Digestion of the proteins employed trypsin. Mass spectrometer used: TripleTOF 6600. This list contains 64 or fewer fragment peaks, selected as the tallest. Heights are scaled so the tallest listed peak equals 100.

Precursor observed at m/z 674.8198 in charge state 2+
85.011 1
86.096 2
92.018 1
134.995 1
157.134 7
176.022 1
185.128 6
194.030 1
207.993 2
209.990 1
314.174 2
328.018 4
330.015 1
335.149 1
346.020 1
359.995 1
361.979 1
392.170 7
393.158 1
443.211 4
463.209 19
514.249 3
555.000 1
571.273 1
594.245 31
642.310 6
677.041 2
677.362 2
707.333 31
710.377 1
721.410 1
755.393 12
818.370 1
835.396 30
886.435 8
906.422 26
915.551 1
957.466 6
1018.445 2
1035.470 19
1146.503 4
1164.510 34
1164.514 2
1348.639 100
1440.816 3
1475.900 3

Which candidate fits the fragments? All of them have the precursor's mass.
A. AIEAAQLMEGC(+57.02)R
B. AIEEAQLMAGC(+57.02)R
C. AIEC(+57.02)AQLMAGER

AIEEAQLMAGC(+57.02)R (B).

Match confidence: very strong, 99%
Fragment annotation: 86.096: L/I immonium, 157.134: a2, 185.128: b2, 314.174: b3, 335.149: y2, 392.170: y3, 443.211: b4, 463.209: y4, 514.249: b5, 594.245: y5, 642.310: b6, 707.333: y6, 755.393: b7, 818.370: y7-NH3, 835.396: y7, 886.435: b8, 906.422: y8, 957.466: b9, 1018.445: y9-NH3, 1035.470: y9, 1146.503: y10-H2O, 1164.514: y10, 1348.639: precursor